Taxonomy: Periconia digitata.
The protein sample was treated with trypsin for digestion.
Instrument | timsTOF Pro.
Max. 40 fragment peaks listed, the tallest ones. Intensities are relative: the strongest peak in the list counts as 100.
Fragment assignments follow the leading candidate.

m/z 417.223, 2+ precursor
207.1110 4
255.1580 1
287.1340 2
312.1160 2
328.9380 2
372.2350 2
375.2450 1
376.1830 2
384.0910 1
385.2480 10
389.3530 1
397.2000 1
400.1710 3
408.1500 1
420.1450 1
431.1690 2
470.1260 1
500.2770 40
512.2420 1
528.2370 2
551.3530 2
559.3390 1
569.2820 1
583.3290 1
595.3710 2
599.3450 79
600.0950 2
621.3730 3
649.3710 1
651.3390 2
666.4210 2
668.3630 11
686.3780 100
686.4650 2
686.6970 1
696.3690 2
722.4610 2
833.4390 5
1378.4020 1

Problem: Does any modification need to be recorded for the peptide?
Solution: No modifications to list.

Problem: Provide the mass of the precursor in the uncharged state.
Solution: Evaluating 2 × (m/z − 1.00728) gives 832.431 Da.

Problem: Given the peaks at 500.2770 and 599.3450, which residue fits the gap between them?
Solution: A residue mass of 99.0684, that of valine (V), matches the observed gap of 99.0680.

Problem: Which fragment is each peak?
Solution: 500.28 is y4, 599.35 is y5 +V, 686.38 is y6 +S, 668.36 is y6-H2O, 207.11 is a2

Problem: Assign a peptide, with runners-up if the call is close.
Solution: FSVDLPR (prob. 85%)

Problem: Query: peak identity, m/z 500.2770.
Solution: The peak at m/z 500.2770 is assigned to y4, which represents the last 4 residues (DLPR), charge 1+.